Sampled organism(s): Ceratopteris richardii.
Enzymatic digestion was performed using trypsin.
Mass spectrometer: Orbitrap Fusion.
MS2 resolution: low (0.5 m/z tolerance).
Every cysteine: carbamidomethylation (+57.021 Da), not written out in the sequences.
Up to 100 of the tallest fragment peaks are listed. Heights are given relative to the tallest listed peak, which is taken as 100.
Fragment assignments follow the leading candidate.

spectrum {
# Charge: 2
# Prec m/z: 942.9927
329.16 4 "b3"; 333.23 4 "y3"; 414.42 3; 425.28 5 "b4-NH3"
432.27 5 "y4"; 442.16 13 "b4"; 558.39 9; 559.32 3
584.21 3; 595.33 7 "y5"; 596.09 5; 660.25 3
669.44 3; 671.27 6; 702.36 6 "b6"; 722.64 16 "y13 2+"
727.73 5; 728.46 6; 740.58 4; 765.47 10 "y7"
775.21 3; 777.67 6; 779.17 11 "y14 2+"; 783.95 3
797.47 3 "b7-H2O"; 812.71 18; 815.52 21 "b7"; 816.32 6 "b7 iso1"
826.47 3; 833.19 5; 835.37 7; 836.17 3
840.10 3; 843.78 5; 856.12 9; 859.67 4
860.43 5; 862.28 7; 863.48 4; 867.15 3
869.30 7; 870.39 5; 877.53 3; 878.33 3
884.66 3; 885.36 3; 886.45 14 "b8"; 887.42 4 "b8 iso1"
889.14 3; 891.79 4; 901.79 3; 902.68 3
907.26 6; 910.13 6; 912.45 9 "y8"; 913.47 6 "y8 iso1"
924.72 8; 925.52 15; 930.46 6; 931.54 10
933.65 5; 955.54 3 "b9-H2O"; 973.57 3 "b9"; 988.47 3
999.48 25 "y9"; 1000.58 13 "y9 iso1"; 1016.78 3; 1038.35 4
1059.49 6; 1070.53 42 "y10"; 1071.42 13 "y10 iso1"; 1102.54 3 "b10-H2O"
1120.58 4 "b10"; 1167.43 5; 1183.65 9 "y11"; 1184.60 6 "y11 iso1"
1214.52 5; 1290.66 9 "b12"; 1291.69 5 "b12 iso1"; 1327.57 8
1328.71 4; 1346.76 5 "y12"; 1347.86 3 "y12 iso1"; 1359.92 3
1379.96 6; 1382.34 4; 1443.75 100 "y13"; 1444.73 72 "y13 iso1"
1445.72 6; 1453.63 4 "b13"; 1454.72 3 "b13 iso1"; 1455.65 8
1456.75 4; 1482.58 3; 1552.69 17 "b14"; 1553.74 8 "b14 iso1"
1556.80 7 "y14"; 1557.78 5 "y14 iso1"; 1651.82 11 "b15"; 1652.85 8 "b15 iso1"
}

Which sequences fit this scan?
AQELPYIASM(ox)GIYVVSK
Confidence: near certain, 99%

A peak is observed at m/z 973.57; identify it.
The peak at m/z 973.57 is assigned to b9, which represents the first 9 residues (AQELPYIAS), charge 1+.

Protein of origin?
Glucose-1-phosphate adenylyltransferase (KP509_01G003600, A0A8T2VH02), residues 303 to 319 (not unique: other genes encoding it, 1).

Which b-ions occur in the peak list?
b3, b4, b6, b7, b8, b9, b10, b12, b13, b14 and b15.